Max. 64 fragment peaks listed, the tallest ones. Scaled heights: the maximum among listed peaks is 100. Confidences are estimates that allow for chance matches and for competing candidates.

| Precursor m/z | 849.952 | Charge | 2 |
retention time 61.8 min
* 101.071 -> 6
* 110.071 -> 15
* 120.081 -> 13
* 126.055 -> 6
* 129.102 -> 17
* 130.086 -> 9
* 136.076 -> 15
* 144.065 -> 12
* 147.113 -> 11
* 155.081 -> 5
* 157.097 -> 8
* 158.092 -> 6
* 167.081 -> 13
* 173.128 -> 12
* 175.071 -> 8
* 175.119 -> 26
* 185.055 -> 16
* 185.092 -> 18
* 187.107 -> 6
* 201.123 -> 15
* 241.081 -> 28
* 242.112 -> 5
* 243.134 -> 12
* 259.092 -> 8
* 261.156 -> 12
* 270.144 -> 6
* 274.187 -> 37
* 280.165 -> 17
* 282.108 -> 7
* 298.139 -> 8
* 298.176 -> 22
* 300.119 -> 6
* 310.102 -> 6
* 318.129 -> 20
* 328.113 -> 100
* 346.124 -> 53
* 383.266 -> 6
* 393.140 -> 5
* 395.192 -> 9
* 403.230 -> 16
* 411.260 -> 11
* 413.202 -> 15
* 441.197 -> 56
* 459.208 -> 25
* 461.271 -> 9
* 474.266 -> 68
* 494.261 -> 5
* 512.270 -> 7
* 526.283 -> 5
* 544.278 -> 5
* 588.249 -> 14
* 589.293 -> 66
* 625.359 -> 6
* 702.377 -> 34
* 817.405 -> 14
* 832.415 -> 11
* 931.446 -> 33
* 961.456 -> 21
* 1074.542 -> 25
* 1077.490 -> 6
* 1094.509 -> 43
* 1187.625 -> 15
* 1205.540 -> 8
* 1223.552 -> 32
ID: VDPSLLLEENQSLNK
Certainty: good
Other contenders: none
Formula: C73H123N19O27 | Source protein: Guanine nucleotide-binding protein-like 3 homolog (Ns1, Q8MT06) | Species: Drosophila melanogaster | Observed mass: 1697.889 Da
Explained peaks: y1 (147.113); y2 (261.156); y4 (461.271); y7 (832.415); y8 (961.456); y9 (1074.542); y10 (1187.625); b5 (512.270); b6 (625.359); y1-H2O (129.102); y1-NH3 (130.086); b5-H2O (494.261); a2 (187.107); imm(Q) (101.071)

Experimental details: This sample is of Drosophila melanogaster origin. Digest: trypsin. Mass spectrometer: Q Exactive. Fragmentation method: HCD.